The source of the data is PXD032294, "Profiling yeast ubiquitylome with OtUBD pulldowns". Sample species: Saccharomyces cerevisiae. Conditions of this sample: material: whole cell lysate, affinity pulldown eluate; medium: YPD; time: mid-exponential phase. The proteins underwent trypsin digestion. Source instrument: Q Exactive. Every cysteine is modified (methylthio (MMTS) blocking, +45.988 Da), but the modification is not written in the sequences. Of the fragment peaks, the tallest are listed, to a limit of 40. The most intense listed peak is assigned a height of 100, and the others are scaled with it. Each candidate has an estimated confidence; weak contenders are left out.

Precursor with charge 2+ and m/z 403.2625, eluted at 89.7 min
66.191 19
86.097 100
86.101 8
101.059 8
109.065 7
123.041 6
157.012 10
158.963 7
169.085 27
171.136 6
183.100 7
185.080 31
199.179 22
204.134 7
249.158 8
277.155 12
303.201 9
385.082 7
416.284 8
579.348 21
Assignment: ILYLVGK 0.98
Modifications: none; Calculated monoisotopic mass: 804.5109 Da; Precursor mass error: -0.6 ppm; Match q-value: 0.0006; Species: Saccharomyces cerevisiae; Measured neutral mass: 804.510 Da; Order taken from the database: G6-K7
Peaks accounted for: y2 = 204.134, y3 = 303.201, y4 = 416.284, y5 = 579.348, a2 = 199.179, internal-LY-CO = 249.158, internal-LY = 277.155, imm(L/I) = 86.097